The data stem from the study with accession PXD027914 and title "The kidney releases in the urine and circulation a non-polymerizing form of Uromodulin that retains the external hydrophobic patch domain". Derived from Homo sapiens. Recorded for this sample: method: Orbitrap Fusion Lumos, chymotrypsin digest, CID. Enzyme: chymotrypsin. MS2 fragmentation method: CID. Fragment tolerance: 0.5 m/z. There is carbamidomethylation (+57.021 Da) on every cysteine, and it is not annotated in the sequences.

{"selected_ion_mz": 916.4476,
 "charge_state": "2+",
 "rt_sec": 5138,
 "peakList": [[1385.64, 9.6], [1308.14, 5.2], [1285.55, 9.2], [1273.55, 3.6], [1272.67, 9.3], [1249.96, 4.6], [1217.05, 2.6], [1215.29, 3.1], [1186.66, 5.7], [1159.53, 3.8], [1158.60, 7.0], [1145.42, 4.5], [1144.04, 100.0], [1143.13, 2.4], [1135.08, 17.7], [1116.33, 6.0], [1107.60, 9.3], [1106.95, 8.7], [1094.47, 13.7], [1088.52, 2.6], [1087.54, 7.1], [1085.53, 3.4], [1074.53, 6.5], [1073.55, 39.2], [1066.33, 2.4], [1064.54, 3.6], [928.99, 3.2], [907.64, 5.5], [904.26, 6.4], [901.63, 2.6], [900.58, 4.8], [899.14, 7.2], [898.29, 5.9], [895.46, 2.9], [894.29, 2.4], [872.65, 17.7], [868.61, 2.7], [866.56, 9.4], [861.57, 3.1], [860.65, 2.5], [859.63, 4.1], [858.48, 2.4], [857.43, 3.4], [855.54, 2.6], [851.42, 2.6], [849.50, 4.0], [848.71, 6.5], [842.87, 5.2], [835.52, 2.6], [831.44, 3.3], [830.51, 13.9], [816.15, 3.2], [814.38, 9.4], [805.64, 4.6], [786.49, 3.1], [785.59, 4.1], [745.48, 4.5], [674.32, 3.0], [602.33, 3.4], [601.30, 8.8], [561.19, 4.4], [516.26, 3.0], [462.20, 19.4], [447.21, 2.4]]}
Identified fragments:
ion	m/z
y3	447.21
y5	674.32
y6	745.48
b8	859.63
b10	1087.54
b11	1158.60
b12	1272.67
b13	1385.64
b15++	814.38
b8 iso1	860.65
b11 iso1	1159.53
b12 iso1	1273.55
Assignment: SLTGKQEDDLANINQW, very high
Molecular formula: C78H122N22O29
Monoisotopic mass: 1830.8748 Da
Mass error: +3.2 ppm
Backbone bonds with an ion: 6 of 15
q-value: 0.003
Organism: Homo sapiens
Neutral mass: 1830.881 Da
Specificity: one end was not made by the enzyme